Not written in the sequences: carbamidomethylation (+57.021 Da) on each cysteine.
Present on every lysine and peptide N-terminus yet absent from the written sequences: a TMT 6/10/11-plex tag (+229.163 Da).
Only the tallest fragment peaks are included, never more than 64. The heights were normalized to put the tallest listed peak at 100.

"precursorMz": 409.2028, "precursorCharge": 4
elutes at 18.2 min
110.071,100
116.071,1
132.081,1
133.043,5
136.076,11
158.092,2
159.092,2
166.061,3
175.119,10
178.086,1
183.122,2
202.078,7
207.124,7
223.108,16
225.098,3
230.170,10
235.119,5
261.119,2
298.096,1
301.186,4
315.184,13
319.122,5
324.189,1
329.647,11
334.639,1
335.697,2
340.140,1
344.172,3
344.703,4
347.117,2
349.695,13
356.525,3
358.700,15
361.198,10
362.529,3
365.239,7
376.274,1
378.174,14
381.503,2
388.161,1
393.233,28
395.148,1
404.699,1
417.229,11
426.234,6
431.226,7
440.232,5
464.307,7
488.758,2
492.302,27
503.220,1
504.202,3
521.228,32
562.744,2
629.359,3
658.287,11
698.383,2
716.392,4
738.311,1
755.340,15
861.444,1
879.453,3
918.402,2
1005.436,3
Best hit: YVHSYPHCWR
Confidence: 99%
Elemental formula: C73[13C]4H105N20[15N]O17S; Monoisotopic mass: 1632.7823 Da; Error: -0.1 ppm; Explained intensity: 86%; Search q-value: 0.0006; Precursor neutral mass: 1632.782 Da; Stretches of unproven order: none
Peak labels: 110.071 = H immonium, 133.043 = C(cam) immonium, 136.076 = Y immonium, 158.092 = y1-NH3, 159.092 = W immonium, 175.119 = y1, 207.124 = int. PH-CO, 225.098 = int. HS, 230.170 = whole tag, 235.119 = int. PH, 261.119 = y3^2, 298.096 = int. HC, 315.184 = b3^2, 319.122 = int. CW-CO, 329.647 = y4^2, 344.172 = y2-NH3, 347.117 = int. CW, 349.695 = b4-H2O^2, 358.700 = b4^2, 361.198 = y2, 365.239 = a1, 378.174 = y5^2, 381.503 = y8^3, 388.161 = int. HSY, 393.233 = b1, 395.148 = int. PHC, 404.699 = precursor-H2O^4, 431.226 = b5-H2O^2, 440.232 = b5^2, 464.307 = a2, 488.758 = b6^2, 492.302 = b2, 503.220 = y7^2, 504.202 = y3-NH3, 521.228 = y3, 562.744 = y8-H2O^2, 629.359 = b3, 658.287 = y4, 698.383 = b4-H2O, 716.392 = b4, 738.311 = y5-NH3, 755.340 = y5, 861.444 = b5-H2O, 879.453 = b5, 918.402 = y6, 1005.436 = y7

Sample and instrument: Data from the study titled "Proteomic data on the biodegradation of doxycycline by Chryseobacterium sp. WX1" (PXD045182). Source species: Chryseobacterium sp. P567. The sample: strain: WX1; material: cells; time: 24 h; medium: doxycycline degradation medium. The peptides come from proteins digested with trypsin. The spectra come from Orbitrap Exploris 480, and fragmentation was by HCD.